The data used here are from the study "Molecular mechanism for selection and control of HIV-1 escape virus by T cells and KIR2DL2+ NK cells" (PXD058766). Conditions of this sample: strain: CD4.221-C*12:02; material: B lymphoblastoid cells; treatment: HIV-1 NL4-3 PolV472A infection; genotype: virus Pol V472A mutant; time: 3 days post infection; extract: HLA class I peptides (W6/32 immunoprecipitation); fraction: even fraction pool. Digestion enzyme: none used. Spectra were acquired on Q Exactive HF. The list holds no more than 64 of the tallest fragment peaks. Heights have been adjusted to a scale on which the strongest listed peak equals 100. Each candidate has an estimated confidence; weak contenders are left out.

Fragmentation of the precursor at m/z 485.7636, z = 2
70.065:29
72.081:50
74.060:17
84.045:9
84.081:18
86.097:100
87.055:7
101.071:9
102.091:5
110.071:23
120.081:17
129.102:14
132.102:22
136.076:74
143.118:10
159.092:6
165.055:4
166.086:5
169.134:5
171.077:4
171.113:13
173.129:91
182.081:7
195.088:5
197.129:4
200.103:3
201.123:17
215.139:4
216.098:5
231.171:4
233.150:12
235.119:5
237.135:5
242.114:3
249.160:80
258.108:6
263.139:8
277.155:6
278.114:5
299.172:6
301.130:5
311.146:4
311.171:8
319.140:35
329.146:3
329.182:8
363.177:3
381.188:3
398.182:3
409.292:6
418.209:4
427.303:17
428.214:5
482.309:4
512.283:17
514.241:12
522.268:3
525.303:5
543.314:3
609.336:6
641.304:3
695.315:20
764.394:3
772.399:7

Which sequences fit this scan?
1. VAQEPVNTL: firm, 99%

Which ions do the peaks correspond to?
Imm-L/I 86.097
Imm-V 72.081
Imm-P 70.065
y1 132.102
Imm-T 74.060
b2 171.113
y2 233.150
a2 143.118
Imm-Q 101.071
Imm-E-H2O 84.045
y3-H2O 329.182
int. PVN 311.171
Imm-N 87.055
b3 299.172
b4 428.214
y5-H2O 525.303
y2-H2O 215.139
y5 543.314
int. AQE 329.146

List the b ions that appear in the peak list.
b2, b3 and b4.

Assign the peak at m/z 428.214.
mz=428.214; ion=b4; description=the first 4 residues (VAQE), charge 1+